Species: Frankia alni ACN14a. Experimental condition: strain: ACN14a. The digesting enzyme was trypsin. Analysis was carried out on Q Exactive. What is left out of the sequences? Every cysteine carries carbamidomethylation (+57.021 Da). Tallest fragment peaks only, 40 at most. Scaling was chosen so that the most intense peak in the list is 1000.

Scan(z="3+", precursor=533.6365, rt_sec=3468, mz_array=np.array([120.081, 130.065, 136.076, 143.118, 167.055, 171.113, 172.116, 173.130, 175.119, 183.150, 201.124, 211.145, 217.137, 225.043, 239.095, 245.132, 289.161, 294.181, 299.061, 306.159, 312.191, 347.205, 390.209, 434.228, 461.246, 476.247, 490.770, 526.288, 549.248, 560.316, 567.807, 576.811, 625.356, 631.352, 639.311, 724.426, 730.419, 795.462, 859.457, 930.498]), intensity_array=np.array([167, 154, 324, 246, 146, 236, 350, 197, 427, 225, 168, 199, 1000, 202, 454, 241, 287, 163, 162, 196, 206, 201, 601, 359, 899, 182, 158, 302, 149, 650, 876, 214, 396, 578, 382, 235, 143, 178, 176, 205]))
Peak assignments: internal VA-CO (143.118), internal VA (171.113), y1 (175.119), internal IP-CO (183.150), internal IP (211.145), a2 (217.137), b2 (245.132), y3 (289.161), internal PLT-H2O (294.181), internal PLT (312.191), y4 (390.209), y5 (461.246), y6 (560.316), internal PLTLAE (625.356), y7 (631.352), y8 (730.419), y9 (859.457), y10 (930.498)
Plausible peptides:
- MIPLTLAEVAVATGGR - 99%
Modifications: none | Chemical formula: C70H123N19O21S | Theoretical neutral mass: 1597.8862 Da | Mass error: +0.9 ppm | Bonds covered: 10 of 15 | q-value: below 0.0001 | Organism: Frankia alni | Observed mass: 1597.888 Da | Stretches of unproven order: M1-I2, P3-L6